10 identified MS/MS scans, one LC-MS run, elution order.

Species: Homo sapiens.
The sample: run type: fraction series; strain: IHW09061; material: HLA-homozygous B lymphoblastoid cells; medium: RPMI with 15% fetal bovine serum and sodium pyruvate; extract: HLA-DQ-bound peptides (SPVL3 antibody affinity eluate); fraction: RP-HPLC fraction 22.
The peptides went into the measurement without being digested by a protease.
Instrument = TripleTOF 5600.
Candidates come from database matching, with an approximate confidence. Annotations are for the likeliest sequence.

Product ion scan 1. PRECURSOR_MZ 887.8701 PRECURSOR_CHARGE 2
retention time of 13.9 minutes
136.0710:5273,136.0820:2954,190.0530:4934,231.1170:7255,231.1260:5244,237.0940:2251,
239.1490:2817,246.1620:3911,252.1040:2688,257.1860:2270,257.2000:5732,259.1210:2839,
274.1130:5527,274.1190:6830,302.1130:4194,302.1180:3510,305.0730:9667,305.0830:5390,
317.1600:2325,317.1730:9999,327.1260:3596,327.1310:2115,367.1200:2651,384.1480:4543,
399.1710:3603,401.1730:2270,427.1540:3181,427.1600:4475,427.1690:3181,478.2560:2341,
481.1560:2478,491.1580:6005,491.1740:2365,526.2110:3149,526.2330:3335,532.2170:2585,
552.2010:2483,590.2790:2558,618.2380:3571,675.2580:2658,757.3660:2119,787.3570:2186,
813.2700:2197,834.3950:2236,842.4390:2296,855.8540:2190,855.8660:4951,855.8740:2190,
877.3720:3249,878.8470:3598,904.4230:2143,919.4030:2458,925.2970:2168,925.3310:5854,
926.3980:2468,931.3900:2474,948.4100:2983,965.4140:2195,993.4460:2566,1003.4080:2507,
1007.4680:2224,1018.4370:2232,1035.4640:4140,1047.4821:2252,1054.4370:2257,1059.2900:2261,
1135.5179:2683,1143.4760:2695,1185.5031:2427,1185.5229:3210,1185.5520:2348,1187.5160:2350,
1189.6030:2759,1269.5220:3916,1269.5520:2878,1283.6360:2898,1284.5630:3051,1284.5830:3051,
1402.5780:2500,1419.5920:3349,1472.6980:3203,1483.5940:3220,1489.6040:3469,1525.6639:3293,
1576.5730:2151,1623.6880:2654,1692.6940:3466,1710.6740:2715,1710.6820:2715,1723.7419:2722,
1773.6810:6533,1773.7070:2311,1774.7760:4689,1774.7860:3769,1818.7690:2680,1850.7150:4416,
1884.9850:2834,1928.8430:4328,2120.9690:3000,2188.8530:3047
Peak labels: 618.2380 y6, 675.2580 y7 +G, 1054.4370 y10 +KHN, 1185.5031 y11 +M, 1284.5630 y12 +V, 190.0530 b1 +(ac)-M(ox), 305.0830 b2 +D, 491.1580 b3 +W, 1483.5940 b12, 427.1600 b3-CH4SO, 526.2330 b4-CH4SO, 1419.5920 b12-CH4SO, 1623.6880 b14-H2O, 855.8660 parent-CH4SO 2+, 878.8470 parent-H2O 2+
Top candidate: (ac)-M(ox)DWVMKHNGPNDASD
Chance of being right: 90%
Elemental formula: C73H107N21O27S2 | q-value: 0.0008 | Residues whose order the peaks leave open: K6-N8, P10-D12, A13-D15

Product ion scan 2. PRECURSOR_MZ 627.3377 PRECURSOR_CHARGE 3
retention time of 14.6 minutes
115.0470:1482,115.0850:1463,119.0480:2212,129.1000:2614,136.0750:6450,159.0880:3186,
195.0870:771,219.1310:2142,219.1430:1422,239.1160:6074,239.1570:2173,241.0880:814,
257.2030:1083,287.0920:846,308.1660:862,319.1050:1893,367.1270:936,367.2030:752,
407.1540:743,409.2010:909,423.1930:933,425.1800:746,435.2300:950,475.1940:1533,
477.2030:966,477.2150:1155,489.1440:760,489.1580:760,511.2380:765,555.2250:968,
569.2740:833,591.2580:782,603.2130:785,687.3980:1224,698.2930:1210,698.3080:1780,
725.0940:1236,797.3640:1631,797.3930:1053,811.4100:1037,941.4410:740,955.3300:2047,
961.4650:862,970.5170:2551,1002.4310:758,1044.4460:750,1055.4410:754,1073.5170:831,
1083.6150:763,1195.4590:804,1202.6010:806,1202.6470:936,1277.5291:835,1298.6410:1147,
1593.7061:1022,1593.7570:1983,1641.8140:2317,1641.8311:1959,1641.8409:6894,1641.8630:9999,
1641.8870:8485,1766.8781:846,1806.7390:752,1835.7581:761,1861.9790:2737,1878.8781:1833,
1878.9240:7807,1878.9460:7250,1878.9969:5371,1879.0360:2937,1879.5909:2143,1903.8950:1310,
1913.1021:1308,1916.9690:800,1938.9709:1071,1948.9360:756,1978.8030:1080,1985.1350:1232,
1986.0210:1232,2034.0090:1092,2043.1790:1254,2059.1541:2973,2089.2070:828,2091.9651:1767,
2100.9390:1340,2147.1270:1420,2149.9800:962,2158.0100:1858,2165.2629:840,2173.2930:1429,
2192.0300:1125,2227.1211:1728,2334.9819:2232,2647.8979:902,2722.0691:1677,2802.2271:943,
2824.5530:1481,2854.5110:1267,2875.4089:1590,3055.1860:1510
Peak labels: 569.2740 y5, 698.3080 y6 +E, 797.3930 y7 +V, 1073.5170 y9 +YI, 1202.6010 y10 +E, 1641.8630 y14, 239.1160 b2 +TH, 970.5170 b8, 1083.6150 b9 +I, 195.0870 y4-NH3 2+, 136.0750 imm. Y
Top candidate: THGLIREYIVEYSRSG
Chance of being right: 90%
Elemental formula: C83H130N24O26 | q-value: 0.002 | Residues whose order the peaks leave open: T1-H2, G3-R6, Y12-G16

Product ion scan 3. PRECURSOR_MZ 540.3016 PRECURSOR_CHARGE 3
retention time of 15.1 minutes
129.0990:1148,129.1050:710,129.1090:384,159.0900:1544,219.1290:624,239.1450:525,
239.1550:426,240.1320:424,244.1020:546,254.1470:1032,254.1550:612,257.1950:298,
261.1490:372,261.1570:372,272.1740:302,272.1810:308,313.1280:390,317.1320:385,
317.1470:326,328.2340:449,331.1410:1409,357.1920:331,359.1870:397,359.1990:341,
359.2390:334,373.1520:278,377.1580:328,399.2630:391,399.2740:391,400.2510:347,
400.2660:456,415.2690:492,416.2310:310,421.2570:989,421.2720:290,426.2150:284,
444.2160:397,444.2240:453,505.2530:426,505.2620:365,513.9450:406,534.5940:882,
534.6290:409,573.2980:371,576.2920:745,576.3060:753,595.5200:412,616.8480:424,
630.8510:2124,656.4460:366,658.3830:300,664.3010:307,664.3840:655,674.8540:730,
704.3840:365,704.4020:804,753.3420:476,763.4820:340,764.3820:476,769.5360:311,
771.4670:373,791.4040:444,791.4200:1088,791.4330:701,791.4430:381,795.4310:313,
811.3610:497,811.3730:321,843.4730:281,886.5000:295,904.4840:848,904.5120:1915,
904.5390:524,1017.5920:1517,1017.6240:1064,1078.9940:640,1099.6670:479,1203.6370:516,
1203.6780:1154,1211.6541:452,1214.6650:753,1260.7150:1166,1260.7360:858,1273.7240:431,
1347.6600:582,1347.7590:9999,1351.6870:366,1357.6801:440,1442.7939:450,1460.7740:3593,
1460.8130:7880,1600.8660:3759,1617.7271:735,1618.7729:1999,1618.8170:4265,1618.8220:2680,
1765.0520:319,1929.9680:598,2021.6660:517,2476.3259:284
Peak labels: 377.1580 y3 +KDD, 505.2620 y4 +K, 576.2920 y5 +A, 704.4020 y6 +K, 791.4200 y7 +S, 904.5120 y8 +L, 1017.5920 y9 +I, 1203.6780 y10 +W, 1260.7150 y11 +G, 630.8510 y11 2+, 1347.7590 y12 +S, 1460.8130 y13 +L, 359.1870 b4, 886.5000 y8-H2O, 1442.7939 y13-H2O, 254.1470 b3-H2O, 534.6290 parent-NH3 3+, 313.1280 internal SGW-H2O, 328.2340 internal KAK, 331.1410 internal SGW, 357.1920 internal GWI, 400.2510 internal LSKA, 415.2690 internal SKAK, 444.2240 internal LSGW, 159.0900 imm. W
Top candidate: GTLSGWILSKAKKDD
Chance of being right: 99%
Elemental formula: C72H119N19O23 | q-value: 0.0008 | Residues whose order the peaks leave open: G1-T2, K13-D15

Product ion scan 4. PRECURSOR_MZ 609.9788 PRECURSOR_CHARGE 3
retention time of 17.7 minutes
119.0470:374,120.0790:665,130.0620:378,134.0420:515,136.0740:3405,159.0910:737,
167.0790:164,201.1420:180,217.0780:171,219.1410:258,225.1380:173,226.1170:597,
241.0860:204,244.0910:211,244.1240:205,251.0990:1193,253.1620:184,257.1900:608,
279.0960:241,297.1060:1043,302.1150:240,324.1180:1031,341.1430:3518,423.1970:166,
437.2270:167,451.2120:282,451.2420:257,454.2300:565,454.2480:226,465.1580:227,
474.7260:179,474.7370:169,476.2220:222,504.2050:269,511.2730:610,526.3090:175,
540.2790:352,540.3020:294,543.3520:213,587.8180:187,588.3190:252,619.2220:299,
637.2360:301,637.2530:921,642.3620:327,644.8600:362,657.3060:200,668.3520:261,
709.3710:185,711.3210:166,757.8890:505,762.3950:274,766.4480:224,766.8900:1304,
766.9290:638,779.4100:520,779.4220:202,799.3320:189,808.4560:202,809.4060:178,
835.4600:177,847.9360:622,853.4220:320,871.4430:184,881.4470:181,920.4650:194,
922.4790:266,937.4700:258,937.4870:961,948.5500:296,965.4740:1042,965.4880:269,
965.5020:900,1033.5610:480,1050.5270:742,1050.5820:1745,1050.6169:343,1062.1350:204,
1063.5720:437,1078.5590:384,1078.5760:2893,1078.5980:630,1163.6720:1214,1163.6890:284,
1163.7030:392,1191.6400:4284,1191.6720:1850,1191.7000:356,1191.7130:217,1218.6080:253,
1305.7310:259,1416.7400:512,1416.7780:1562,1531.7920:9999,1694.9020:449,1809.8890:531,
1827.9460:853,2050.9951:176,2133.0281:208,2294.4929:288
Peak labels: 134.0420 y1 +D, 297.1060 y2 +Y, 637.2530 y5 +PQD, 244.1240 b2 +KD, 642.3620 b5 +EIR, 779.4100 b6 +H, 965.5020 b7 +W, 1078.5760 b8 +I, 1191.6720 b9 +L, 644.8600 b10 2+ +P, 1416.7780 b11 +Q, 1531.7920 b12 +D, 1694.9020 b13 +Y, 847.9360 b13 2+, 279.0960 y2-H2O, 619.2220 y5-H2O, 226.1170 b2-H2O, 762.3950 b6-NH3, 474.7370 b7-NH3 2+, 587.8180 b9-NH3 2+, 757.8890 b12-NH3 2+, 937.4870 a7, 1050.5820 a8, 1163.6720 a9, 244.0910 internal QD, 341.1430 internal PQD, 437.2270 internal HWI, 454.2300 internal LPQD, 504.2050 internal PQDY, 136.0740 imm. Y, 159.0910 imm. W, 588.3190 b9-NH3 2+ M+1
Top candidate: KDEIRHWILPQDYD
Chance of being right: 99%
Elemental formula: C83H122N22O25 | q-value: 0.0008 | Residues whose order the peaks leave open: K1-D2, E3-R5

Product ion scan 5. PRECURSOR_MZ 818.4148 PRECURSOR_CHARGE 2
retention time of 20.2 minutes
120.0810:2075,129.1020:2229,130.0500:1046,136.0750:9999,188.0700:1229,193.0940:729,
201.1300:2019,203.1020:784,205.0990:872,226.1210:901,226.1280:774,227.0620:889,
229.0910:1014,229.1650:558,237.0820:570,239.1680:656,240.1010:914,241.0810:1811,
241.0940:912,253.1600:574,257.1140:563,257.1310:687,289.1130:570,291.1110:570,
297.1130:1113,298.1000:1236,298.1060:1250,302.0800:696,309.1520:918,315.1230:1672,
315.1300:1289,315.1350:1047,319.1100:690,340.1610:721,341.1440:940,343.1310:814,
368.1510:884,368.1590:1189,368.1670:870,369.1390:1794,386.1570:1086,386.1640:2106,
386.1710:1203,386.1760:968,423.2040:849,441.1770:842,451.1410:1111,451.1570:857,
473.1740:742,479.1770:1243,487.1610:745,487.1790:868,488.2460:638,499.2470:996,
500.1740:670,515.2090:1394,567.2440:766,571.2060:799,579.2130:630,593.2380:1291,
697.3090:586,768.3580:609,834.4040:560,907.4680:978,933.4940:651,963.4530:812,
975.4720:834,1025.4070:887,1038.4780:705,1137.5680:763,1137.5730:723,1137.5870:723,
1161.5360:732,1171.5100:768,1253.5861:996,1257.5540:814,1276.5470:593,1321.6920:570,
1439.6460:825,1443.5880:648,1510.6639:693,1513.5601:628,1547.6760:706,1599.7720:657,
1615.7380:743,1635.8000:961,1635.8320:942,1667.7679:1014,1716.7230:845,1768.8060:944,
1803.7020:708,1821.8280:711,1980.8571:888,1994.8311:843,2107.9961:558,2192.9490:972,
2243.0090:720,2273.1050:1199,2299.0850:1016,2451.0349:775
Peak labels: 205.0990 y1 +W, 488.2460 y4 +PSV, 1038.4780 y9, 1137.5680 y10 +V, 1321.6920 y12 +AI, 315.1300 b3 +QDA, 386.1640 b4 +A, 499.2470 b5 +I, 963.4530 y8-H2O, 227.0620 b2-NH3, 297.1130 b3-H2O, 298.1060 b3-NH3, 368.1590 b4-H2O, 369.1390 b4-NH3, 1635.8000 parent, 136.0750 imm. Y
Top candidate: QDAAIVGYKDSPSVW
Chance of being right: 90%
Elemental formula: C74H110N18O24 | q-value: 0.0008 | Residues whose order the peaks leave open: Q1-A3, G7-S11, P12-V14

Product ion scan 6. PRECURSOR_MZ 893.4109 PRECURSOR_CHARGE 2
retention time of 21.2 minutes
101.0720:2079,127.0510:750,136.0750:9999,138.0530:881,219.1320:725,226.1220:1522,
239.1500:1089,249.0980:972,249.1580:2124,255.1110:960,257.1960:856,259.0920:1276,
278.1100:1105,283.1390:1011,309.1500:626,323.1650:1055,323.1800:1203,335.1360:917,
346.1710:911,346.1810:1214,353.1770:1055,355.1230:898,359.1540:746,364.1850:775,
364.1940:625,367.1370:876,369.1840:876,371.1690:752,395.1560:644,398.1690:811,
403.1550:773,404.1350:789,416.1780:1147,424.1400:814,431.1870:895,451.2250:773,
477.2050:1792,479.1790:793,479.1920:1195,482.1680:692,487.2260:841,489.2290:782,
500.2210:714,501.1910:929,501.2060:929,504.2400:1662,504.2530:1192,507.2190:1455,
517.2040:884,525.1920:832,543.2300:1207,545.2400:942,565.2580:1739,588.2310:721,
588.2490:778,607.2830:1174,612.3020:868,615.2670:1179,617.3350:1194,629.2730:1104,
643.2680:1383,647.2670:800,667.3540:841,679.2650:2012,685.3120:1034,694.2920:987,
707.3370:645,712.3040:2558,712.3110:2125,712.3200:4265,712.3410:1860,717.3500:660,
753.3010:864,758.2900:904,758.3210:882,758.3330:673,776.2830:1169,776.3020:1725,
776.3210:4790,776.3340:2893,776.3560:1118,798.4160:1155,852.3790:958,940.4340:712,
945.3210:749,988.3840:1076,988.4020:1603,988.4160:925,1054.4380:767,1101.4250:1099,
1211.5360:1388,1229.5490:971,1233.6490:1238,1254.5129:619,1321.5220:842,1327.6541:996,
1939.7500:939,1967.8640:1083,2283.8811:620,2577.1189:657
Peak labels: 424.1400 y3 +M(ox)EE, 525.1920 y4 +T, 679.2650 y6 +PG, 776.3210 y7 +P, 988.3840 y9 +PD, 364.1850 b3 +LYS, 798.4160 b7, 259.0920 y2-H2O, 615.2670 y6-CH4SO, 712.3200 y7-CH4SO, 758.2900 y7-H2O, 346.1810 b3-H2O, 617.3350 b6-H2O, 249.1580 a2, 500.2210 internal PPGTM(ox), 565.2580 internal PDPPGT, 629.2730 internal PPGTM(ox)E, 136.0750 imm. Y
Top candidate: LYSITGYPDPPGTM(ox)EE
Chance of being right: 90%
Elemental formula: C79H116N16O29S | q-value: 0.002 | Residues whose order the peaks leave open: L1-S3, I4-Y7, P8-D9, P11-G12, M14-E16

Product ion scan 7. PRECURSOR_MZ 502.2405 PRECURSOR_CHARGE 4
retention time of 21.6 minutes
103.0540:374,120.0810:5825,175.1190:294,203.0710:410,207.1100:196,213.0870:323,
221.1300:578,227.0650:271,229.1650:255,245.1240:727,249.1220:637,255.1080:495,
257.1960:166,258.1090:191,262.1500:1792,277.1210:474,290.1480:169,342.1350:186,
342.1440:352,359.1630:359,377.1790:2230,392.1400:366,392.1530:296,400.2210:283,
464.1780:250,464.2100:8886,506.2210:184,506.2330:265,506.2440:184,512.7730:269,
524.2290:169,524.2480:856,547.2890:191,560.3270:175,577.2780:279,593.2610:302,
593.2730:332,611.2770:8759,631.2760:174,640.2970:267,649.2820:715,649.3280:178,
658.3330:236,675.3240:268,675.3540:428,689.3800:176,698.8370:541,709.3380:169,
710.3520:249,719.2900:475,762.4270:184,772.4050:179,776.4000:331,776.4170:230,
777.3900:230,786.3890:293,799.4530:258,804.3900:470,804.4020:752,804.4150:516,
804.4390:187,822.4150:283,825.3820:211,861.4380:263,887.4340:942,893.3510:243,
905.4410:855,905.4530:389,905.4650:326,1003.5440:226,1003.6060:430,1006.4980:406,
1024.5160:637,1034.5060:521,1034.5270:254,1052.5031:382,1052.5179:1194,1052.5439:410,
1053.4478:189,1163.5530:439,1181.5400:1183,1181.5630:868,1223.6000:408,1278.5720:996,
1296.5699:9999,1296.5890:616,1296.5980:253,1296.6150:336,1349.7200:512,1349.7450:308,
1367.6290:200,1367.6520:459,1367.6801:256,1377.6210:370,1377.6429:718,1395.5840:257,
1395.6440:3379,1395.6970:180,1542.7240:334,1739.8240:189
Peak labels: 262.1500 y2 +RS, 377.1790 y3 +D, 464.2100 y4 +S, 611.2770 y5 +F, 710.3520 y6 +V, 825.3820 y7 +D, 400.2210 b3 +DKR, 547.2890 b4 +F, 675.3540 b5 +Q, 804.4020 b6 +E, 905.4530 b7 +T, 1052.5179 b8 +F, 1181.5630 b9 +E, 1296.5890 b10 +D, 1395.6440 b11 +V, 1542.7240 b12 +F, 245.1240 y2-NH3, 359.1630 y3-H2O, 593.2730 y5-H2O, 593.2610 y10-NH3 2+, 658.3330 b5-NH3, 786.3890 b6-H2O, 887.4340 b7-H2O, 1034.5060 b8-H2O, 1163.5530 b9-H2O, 1278.5720 b10-H2O, 640.2970 b10-NH3 2+, 1377.6429 b11-H2O, 776.4000 a6, 1024.5160 a8, 1367.6520 a11, 221.1300 internal TF-CO, 249.1220 internal TF, 258.1090 internal QE, 277.1210 internal FE, 392.1400 internal FED, 506.2210 internal FQET, 506.2330 internal FSDR, 560.3270 internal KRFQ, 120.0810 imm. F, 777.3900 a6 M+1
Top candidate: DKRFQETFEDVFSDRS
Chance of being right: 99%
Elemental formula: C87H128N24O31 | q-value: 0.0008 | Residues whose order the peaks leave open: D1-R3, R15-S16

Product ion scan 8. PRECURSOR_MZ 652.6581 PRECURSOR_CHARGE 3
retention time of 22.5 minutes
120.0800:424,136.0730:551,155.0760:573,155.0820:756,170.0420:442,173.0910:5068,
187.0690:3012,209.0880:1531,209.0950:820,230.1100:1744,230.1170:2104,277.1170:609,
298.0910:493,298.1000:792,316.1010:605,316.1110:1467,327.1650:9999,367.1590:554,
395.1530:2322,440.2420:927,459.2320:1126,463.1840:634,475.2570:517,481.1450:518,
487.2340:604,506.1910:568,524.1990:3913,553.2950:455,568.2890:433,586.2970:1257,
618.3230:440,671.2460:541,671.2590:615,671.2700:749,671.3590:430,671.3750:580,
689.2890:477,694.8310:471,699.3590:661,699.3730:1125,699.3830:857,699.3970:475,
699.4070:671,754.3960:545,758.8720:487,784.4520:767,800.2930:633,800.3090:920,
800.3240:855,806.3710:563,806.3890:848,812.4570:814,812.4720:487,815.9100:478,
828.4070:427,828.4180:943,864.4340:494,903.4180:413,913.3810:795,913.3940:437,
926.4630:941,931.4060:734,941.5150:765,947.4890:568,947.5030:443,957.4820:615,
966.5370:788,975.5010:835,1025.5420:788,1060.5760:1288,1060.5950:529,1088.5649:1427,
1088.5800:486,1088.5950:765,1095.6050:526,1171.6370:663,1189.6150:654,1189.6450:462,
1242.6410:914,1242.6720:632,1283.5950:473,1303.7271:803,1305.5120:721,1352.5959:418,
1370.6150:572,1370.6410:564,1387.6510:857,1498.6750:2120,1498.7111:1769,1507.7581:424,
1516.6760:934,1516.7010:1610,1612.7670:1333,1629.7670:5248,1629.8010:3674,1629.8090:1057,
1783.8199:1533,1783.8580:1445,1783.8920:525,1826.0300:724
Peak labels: 173.0910 y2 +PG, 230.1170 y3 +G, 327.1650 y4 +P, 440.2420 y5 +L, 568.2890 y6 +Q, 926.4630 y9 +DRS, 1025.5420 y10 +V, 689.2890 b6, 931.4060 b8 +EI, 694.8310 b12 2+, 1516.7010 b13 +Q, 758.8720 b13 2+, 1629.7670 b14 +L, 1783.8580 b16 +PG, 155.0820 y2-H2O, 699.3590 y13-NH3 2+, 828.4070 y15-NH3 2+, 209.0950 b2-H2O, 395.1530 b4-H2O, 524.1990 b5-H2O, 671.2700 b6-H2O, 800.3090 b7-H2O, 913.3940 b8-H2O, 1283.5950 b11-H2O, 1370.6150 b12-H2O, 1498.6750 b13-H2O, 1612.7670 b14-NH3, 806.3890 b14-H2O 2+, 903.4180 a8, 187.0690 internal GE, 277.1170 internal EF, 298.1000 internal GEE-H2O, 316.1110 internal GEE, 463.1840 internal GEEF, 487.2340 internal DRSQ, 120.0800 imm. F
Top candidate: EPGEEFEIVDRSQLPGPG
Chance of being right: 90%
Elemental formula: C85H130N22O31 | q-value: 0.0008 | Residues whose order the peaks leave open: E1-F6, E7-I8, D10-S12, P17-G18

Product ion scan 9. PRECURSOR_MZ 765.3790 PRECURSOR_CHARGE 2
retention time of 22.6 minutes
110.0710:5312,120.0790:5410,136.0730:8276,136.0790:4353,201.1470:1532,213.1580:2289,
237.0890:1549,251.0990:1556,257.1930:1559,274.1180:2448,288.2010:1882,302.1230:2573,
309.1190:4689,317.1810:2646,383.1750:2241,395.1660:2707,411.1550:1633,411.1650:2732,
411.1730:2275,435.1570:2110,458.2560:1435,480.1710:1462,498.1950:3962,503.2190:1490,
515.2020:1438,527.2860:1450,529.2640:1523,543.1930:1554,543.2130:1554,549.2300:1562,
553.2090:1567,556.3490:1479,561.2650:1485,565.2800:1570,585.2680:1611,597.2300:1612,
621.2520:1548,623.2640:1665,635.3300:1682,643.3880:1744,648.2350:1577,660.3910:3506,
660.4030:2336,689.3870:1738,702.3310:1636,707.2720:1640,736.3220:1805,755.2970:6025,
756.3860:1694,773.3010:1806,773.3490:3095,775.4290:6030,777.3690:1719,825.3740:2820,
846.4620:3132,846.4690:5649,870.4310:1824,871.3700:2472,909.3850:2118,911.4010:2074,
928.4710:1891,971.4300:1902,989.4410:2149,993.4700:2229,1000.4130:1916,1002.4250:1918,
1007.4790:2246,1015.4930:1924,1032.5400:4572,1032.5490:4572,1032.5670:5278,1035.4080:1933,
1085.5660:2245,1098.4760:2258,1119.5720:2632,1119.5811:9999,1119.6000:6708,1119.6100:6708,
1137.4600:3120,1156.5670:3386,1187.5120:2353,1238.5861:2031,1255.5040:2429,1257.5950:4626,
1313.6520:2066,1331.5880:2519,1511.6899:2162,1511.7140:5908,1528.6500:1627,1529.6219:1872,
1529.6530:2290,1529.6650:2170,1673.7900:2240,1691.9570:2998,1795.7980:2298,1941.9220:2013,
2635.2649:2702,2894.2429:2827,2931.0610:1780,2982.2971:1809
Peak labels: 288.2010 y2 +IR, 660.4030 y6, 775.4290 y7 +D, 846.4690 y8 +A, 1032.5490 y9 +W, 1119.5811 y10 +S, 1313.6520 y12 +GH, 411.1650 b4, 498.1950 b5 +S, 411.1730 internal HSW, 110.0710 imm. H
Top candidate: DTGHSWADALSTIR
Chance of being right: 99%
Elemental formula: C65H100N20O23 | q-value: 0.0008 | Residues whose order the peaks leave open: D1-T2, G3-H4, A9-T12, I13-R14

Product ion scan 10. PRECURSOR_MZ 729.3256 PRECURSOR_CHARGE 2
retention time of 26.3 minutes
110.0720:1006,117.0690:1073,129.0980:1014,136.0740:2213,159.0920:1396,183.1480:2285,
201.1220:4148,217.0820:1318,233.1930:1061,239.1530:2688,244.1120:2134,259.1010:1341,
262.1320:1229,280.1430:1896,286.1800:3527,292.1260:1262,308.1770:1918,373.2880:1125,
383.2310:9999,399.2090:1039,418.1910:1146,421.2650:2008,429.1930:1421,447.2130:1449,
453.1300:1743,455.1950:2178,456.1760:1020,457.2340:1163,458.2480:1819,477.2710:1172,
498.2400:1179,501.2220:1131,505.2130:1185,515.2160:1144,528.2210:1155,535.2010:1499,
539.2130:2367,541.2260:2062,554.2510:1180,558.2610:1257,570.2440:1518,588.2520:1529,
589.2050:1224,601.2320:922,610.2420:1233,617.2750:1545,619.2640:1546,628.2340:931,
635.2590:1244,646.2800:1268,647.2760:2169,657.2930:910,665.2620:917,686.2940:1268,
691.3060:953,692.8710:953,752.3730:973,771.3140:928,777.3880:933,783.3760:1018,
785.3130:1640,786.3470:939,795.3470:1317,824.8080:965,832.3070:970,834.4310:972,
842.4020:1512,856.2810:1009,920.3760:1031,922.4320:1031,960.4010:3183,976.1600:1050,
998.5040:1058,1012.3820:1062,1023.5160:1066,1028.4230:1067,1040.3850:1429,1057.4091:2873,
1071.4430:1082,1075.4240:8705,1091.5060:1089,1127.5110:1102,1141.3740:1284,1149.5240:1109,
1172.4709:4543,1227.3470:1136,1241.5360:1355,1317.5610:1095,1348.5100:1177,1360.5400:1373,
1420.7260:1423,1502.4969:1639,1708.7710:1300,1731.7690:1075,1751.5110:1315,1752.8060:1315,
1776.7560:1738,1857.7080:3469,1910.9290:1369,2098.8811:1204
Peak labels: 286.1800 y3 +PIG, 383.2310 y4 +P, 1127.5110 y10, 244.1120 b2 +WG, 588.2520 b5 +SEQ, 960.4010 b8 +GWE, 1075.4240 b9 +D, 1172.4709 b10 +P, 570.2440 b5-H2O, 628.2340 b6-NH3, 1057.4091 b9-H2O, 501.2220 internal EQGW, 528.2210 internal WEDP, 159.0920 imm. W
Top candidate: WGSEQGWEDPPIG
Chance of being right: 99%
Elemental formula: C66H88N16O22 | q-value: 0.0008 | Residues whose order the peaks leave open: W1-G2, E4-Q5, G6-E8, P11-G13